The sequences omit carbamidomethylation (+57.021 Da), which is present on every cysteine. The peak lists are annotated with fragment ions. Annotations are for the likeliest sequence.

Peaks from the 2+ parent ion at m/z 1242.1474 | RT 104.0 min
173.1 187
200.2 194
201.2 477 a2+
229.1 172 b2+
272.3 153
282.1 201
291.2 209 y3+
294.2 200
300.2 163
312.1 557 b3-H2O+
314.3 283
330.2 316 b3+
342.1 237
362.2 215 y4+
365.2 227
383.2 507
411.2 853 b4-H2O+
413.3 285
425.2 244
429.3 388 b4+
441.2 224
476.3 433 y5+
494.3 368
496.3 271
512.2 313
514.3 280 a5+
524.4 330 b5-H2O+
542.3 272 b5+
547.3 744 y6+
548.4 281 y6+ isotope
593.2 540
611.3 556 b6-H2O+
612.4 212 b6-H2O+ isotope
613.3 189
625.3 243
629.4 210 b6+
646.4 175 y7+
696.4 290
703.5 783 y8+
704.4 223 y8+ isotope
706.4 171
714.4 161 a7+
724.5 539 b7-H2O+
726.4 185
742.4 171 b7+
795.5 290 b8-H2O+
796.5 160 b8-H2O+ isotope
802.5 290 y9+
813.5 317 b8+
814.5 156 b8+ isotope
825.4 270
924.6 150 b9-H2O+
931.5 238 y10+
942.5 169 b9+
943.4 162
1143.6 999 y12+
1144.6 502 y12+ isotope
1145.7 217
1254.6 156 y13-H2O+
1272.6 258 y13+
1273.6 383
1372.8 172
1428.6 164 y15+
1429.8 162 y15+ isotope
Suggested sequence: EVTVLSLAEIGVEPDEVGVANAGSK
ID confidence: 99%
Modified residues: none | Molecular formula: C107H179N27O40 | Calculated mass: 2482.2803 Da | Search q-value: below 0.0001 | Measured neutral mass: 2482.280 Da

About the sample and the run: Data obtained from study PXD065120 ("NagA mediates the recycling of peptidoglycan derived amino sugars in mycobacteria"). Biological source: Mycolicibacterium smegmatis. Experimental condition: material: whole cells; medium: Middlebrook 7H9; time: mid-exponential phase (OD600 0.8); genotype: nagA deletion mutant. Protease for the digest: trypsin. The instrument used was Orbitrap Fusion. Low-resolution MS/MS; allow 0.5 m/z on fragment masses.